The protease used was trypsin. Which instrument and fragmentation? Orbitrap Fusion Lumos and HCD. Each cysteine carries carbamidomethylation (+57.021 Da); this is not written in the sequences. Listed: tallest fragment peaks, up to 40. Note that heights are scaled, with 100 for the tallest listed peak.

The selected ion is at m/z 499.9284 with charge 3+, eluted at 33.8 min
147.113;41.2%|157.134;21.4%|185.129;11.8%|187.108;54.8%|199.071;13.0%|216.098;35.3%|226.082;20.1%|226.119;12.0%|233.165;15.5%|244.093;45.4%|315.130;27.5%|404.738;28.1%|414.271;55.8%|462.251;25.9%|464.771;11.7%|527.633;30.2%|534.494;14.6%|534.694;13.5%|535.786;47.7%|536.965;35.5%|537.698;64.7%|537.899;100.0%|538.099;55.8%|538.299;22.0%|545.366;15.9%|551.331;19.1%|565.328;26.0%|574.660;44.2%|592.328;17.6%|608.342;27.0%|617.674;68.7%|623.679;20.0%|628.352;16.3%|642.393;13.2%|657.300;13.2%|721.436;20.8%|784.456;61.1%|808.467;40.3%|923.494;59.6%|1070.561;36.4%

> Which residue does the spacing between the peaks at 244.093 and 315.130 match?
A gap of 71.037 fits alanine (A), residue mass 71.037.

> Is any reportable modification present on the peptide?
No modification to report.

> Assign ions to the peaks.
147.11 [y1]; 216.10 [a2]; 226.08 [b2-H2O]; 244.09 [b2]; 315.13 [b3]; 404.74 [y8 2+]; 414.27 [y4]; 462.25 [y9 2+]; 535.79 [y10 2+]; 551.33 [y5]; 592.33 [y11 2+]; 721.44 [y7]; 808.47 [y8]; 923.49 [y9]; 1070.56 [y10]

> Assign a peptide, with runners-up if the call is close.
NEALFDSGLHPAVK (99%)

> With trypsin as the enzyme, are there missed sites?
Zero missed sites.

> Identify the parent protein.
Endonuclease 8-like 3 (NEIL3, Q8TAT5, Homo sapiens), residues 196 to 209 (not unique: other genes encoding it, 1).

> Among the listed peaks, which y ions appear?
y1, y4, y5, y7, y8, y9, y10 and y11.

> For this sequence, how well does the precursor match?
Expected m/z 499.9281; deviation +0.7 ppm.